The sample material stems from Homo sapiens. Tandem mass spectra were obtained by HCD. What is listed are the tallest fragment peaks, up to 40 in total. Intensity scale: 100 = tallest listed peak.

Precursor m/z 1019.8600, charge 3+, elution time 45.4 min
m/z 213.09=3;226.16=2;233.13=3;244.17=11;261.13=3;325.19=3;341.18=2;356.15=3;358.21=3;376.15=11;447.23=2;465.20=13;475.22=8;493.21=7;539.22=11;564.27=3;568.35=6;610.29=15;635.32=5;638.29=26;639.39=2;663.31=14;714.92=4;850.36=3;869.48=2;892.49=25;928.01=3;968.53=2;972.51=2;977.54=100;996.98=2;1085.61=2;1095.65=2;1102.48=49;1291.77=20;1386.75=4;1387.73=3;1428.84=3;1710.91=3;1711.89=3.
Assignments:
m/z 244.17: y2
m/z 358.21: y3
m/z 568.35: y5
m/z 639.39: y6
m/z 869.48: y8
m/z 1095.65: y10
m/z 1291.77: y12
m/z 1428.84: y13
m/z 714.92: y13^2
m/z 892.49: y16^2
m/z 928.01: y17^2
m/z 977.54: y18^2
m/z 226.16: y2-H2O
m/z 341.18: y3-NH3
m/z 968.53: y18-H2O^2
m/z 325.19: PLN internal
m/z 356.15: PEE internal
m/z 493.21: PEEH internal
Best candidate: [+43.0058]-HTFYNELRVAPEEHPVLLTEAPLNPK, strong, 90%
Molecular formula: C139H213N37O41 | Monoisotopic mass: 3056.5720 Da | Precursor error: -4.5 ppm | Share of listed intensity explained: 51% | Neutral mass: 3056.558 Da